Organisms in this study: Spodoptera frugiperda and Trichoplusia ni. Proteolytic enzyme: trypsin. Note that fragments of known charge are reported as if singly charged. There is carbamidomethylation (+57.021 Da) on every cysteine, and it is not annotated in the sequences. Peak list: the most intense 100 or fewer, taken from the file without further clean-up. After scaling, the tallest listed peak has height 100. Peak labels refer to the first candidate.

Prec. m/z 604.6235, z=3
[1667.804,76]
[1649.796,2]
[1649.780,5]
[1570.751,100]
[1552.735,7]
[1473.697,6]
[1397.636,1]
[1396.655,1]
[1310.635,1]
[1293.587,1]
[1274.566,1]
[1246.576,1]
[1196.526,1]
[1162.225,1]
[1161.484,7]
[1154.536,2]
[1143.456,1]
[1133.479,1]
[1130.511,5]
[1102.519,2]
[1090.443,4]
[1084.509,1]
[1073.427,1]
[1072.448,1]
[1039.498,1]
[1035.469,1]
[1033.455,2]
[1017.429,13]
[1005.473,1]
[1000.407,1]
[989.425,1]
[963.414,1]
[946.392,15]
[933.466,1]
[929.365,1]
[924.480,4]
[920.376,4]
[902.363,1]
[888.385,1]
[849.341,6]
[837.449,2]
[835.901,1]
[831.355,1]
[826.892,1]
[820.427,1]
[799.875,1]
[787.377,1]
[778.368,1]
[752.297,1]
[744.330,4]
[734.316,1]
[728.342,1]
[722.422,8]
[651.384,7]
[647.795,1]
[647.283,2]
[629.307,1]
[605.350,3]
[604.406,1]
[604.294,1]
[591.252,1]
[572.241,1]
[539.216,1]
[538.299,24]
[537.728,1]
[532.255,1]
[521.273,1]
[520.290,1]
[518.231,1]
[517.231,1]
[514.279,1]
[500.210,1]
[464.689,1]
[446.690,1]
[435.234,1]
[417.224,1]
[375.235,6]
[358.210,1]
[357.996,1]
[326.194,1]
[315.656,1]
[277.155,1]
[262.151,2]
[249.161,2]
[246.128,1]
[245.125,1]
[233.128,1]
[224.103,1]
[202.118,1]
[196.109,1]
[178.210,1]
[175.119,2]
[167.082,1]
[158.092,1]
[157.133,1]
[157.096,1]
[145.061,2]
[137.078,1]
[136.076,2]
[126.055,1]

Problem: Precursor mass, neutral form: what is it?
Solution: Evaluating 3 × (m/z − 1.00728) gives 1810.849 Da.

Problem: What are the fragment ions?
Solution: y1 +R 175.119, y2 +S 262.151, y3 +I 375.235, y4 +Y 538.299, y5 +I 651.384, y5(2+) 326.194, y6 +A 722.422, y7 +D 837.449, y8 +S 924.480, y9 +D 1039.498, y10 +D 1154.536, y11 +R 1310.635, y12 +Y 1473.697, y13 +P 1570.751, y14 +P 1667.804, b2 +GS 145.061, b8 888.385, b10 +SD 1090.443, b11 +A 1161.484, b12 +I 1274.566, y1-17 158.092, y2-17 245.125, y3-17 358.210, y4-18 520.290, y4-17 521.273, y7-17 820.427, y12-18(2+) 728.342, y13-18 1552.735, y14-18 1649.796, b3-18 224.103, b10-17 1073.427, b11-18(2+) 572.241, a12 1246.576, int IY-28 249.161, int IY 277.155, int PYR 417.224, int PPYR 514.279, int PYRD 532.255, int PPYRD 629.307, int PYRDD 647.283, int PYRDDS 734.316, int PPYRDD 744.330, immonium Y 136.076, immonium Y 13C 137.078, y2-17 13C 246.128

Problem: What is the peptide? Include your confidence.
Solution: GSPPYRDDSDAIYISR, 99%

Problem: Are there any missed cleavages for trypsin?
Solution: Count: 1. Location: after R6.

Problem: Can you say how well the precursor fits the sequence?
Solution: Theory gives m/z 604.6235; the error is then 0.0 ppm.

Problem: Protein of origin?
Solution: Protein lap4 isoform X1 (LOC118269574, A0A9R0ED79, Spodoptera frugiperda), residues 913 to 928; number of other genes with the same peptide: 2.

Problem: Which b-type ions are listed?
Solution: b2, b8, b10, b11 and b12.